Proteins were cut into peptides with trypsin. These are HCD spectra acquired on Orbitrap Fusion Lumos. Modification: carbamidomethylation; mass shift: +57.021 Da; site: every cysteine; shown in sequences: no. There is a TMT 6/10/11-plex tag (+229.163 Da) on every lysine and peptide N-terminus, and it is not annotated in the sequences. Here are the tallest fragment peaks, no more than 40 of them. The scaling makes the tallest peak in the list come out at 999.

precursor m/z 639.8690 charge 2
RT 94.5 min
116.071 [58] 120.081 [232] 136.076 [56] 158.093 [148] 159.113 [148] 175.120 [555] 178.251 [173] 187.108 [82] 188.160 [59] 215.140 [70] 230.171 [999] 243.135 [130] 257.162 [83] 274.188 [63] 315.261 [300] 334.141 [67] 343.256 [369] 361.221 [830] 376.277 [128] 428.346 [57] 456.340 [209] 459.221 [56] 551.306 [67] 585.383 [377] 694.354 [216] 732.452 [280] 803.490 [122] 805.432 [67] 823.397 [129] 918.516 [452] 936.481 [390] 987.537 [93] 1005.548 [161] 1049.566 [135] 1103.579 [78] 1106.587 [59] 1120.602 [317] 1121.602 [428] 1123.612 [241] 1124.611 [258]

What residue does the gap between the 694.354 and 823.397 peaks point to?
Between the peaks lies a gap of 129.043, matching glutamate (E), for which the residue mass is 129.043.

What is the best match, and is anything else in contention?
IIEFADSVR (near certain, 99%)

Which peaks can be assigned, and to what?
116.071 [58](none) 120.081 [232](immonium F) 136.076 [56](none) 158.093 [148](y1-NH3) 159.113 [148](int SV-CO) 175.120 [555](y1) 178.251 [173](none) 187.108 [82](int SV) 188.160 [59](none) 215.140 [70](int IE-CO) 230.171 [999](whole tag) 243.135 [130](int IE) 257.162 [83](y2-NH3) 274.188 [63](y2) 315.261 [300](a1) 334.141 [67](int FAD) 343.256 [369](b1) 361.221 [830](y3) 376.277 [128](none) 428.346 [57](a2) 456.340 [209](b2) 459.221 [56](y4-NH3) 551.306 [67](none) 585.383 [377](b3) 694.354 [216](y6) 732.452 [280](b4) 803.490 [122](b5) 805.432 [67](none) 823.397 [129](y7) 918.516 [452](b6) 936.481 [390](y8) 987.537 [93](b7-H2O) 1005.548 [161](b7) 1049.566 [135](none) 1103.579 [78](none) 1106.587 [59](none) 1120.602 [317](none) 1121.602 [428](none) 1123.612 [241](none) 1124.611 [258](none)

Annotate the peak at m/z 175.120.
The peak at m/z 175.120 is the ion y1, which here means the last residue (R), charge 1+.